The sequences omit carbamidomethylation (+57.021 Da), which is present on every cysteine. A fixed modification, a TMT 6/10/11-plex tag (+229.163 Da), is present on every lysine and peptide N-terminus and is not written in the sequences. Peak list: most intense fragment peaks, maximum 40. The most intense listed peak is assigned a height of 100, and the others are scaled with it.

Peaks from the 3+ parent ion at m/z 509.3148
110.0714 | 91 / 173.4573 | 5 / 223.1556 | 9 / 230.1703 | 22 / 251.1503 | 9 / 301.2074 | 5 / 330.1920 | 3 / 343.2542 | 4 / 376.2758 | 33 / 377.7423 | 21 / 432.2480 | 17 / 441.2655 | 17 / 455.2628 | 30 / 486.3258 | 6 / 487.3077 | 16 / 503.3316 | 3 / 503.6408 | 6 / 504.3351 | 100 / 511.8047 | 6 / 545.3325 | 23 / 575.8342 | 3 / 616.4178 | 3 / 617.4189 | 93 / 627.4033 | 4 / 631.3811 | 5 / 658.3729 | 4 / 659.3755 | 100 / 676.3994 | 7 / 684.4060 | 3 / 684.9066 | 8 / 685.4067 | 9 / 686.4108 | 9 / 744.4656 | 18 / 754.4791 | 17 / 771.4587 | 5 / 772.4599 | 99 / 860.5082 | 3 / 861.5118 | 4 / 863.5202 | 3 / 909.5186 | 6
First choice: AMINLHIQK [99%]
PTMs: only the fixed ones
Molecular formula: C63[13C]8H122N16[15N]2O16S
Precursor mass error: +0.6 ppm
Share of listed intensity explained: 88%
Bonds covered: 8 of 8
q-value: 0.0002
Source protein: CDGSH iron-sulfur domain-containing protein 1 (CISD1, Q9NZ45)
Position in protein: 43-51
Organism: Homo sapiens
Order not fixed by the main ion series: none
Peaks accounted for: 110.0714 = imm H, 223.1556 = int(LH-CO), 230.1703 = whole tag, 251.1503 = int(LH), 301.2074 = b1, 376.2758 = y1, 377.7423 = y4++, 432.2480 = b2, 455.2628 = b6++, 486.3258 = y2-H2O, 487.3077 = y2-NH3, 503.6408 = parent-NH3+++, 504.3351 = y2, 511.8047 = b7++, 545.3325 = b3, 575.8342 = b8++, 617.4189 = y3, 631.3811 = a4, 659.3755 = b4, 744.4656 = a5, 754.4791 = y4, 772.4599 = b5, 909.5186 = b6

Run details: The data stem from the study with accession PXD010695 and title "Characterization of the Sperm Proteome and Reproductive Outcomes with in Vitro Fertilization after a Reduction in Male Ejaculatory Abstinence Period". The sample material stems from Homo sapiens. The peptides come from proteins digested with trypsin. The mass spectrometer used was Orbitrap Fusion, with HCD as the fragmentation method.